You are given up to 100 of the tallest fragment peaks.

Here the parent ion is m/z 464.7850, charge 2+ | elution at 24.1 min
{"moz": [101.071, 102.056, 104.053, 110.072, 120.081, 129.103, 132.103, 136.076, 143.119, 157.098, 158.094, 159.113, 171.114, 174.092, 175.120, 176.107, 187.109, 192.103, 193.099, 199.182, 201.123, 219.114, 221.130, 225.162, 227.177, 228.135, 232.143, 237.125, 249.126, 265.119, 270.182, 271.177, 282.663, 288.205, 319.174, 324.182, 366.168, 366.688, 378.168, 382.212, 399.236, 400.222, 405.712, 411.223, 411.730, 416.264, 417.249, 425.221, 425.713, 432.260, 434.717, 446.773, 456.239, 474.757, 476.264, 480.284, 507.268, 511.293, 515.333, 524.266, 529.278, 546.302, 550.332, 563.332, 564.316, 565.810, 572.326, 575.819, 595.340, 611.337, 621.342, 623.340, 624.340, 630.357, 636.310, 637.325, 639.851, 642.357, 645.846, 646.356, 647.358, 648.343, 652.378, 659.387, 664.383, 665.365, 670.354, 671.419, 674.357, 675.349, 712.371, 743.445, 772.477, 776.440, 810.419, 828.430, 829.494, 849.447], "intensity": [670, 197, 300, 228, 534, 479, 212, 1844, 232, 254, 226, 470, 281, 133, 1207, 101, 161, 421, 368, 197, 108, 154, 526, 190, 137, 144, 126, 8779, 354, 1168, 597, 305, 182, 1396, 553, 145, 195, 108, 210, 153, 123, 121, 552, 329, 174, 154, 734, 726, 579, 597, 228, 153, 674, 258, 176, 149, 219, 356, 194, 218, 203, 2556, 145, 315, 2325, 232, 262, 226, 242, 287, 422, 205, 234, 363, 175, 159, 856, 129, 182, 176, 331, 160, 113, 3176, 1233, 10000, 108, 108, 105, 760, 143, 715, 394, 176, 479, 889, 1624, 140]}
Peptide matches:
- VGILNLSGR (confident, 99%)
Mods: none | Formula: C40H73N13O12 | Error: +5.7 ppm | Intensity explained: 20% | Cleavages seen: 8 of 8 | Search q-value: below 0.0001 | Source protein: Metallophosphoesterase (DEACI_0365, A0A8S0X6F9) | Protein positions: 110-118 | Observed mass: 927.555 Da | Residues whose order the peaks leave open: none
Peak identities: 129.103 (a(2)); 157.098 (b(2)); 158.094 (y(1)-NH3); 175.120 (y(1)); 232.143 (y(2)); 270.182 (b(3)); 319.174 (y(3)); 432.260 (y(4)); 480.284 (b(5)-NH3); 529.278 (y(5)-NH3); 546.302 (y(5)); 642.357 (y(6)-NH3); 659.387 (y(6)); 772.477 (y(7)); 829.494 (y(8))
Probably co-isolated: TYTFELR [z=2] - 265.119 (b(2)); 288.205 (y(2)); 366.168 (b(3)); 417.249 (y(3)); 564.316 (y(4)); 665.365 (y(5)); 828.430 (y(6))

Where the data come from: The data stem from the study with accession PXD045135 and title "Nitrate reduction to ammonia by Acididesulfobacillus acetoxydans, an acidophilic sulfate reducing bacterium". The sample was obtained from Acididesulfobacillus acetoxydans. Experimental condition: strain: DSM 29876; material: cells; medium: anoxic basal medium with glycerol and yeast extract; time: mid-exponential phase; treatment: nitrate as electron acceptor (20 mM nitrate). Proteins were subjected to digestion with trypsin. The spectra come from Orbitrap Exploris 480, and fragmentation was by HCD.